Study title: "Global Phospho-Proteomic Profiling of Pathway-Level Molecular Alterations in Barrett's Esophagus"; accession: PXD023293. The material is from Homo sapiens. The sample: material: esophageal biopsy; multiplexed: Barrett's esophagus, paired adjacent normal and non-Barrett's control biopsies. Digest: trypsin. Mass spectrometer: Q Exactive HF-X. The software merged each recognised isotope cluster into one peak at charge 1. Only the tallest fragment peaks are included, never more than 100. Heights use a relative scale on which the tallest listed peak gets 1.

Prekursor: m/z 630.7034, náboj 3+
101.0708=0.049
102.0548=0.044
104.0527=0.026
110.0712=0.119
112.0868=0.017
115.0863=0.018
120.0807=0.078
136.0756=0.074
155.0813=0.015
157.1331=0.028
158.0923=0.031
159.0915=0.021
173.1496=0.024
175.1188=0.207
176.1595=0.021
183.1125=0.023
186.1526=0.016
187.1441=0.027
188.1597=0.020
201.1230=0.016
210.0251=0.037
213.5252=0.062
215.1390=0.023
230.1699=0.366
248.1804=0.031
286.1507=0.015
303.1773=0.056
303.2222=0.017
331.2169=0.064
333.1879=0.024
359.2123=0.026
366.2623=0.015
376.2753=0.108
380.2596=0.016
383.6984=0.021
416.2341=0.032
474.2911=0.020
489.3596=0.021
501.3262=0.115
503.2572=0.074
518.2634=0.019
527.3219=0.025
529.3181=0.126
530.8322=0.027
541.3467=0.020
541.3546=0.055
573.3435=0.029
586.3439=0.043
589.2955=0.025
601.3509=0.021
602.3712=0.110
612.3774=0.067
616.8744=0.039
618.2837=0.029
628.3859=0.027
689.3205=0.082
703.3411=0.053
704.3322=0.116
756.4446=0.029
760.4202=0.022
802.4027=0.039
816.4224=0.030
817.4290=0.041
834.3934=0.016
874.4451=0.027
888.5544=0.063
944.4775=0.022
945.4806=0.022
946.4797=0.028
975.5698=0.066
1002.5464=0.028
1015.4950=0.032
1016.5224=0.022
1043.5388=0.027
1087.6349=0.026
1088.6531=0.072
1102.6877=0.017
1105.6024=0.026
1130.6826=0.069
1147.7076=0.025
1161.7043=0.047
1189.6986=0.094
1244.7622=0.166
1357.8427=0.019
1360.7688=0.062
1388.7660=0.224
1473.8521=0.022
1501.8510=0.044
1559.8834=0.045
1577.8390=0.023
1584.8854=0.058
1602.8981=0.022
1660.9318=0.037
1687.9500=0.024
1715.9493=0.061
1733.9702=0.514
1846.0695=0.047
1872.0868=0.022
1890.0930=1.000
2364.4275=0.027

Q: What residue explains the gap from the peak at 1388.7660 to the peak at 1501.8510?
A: A gap of 113.0850 fits leucine or isoleucine (L/I), residue mass 113.0841.

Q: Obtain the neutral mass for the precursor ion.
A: 1889.088 Da, the result of (m/z minus 1.00728) times 3.

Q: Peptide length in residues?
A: The peptide is 12 residues long.

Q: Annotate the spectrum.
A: E immonium 102.05; R-NH3 immonium 112.09; y1-NH3 158.09; y1 175.12; cleaved tag 230.17; a1 303.22; b1 331.22; b3++ 380.26; b5++ 501.33; y6 760.42; b4 888.55; y8 1002.55; a6 1102.69; b6 1130.68; a8 1360.77; b8 1388.77; a9 1473.85; b9 1501.85; y11 1559.88; b10-H2O 1584.89; b10 1602.90; parent 1890.09

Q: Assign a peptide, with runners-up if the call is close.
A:
1) (+229.16)-TAK(+229.16)ELEEEITLR, 99%

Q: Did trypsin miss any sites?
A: 1 missed, following K3.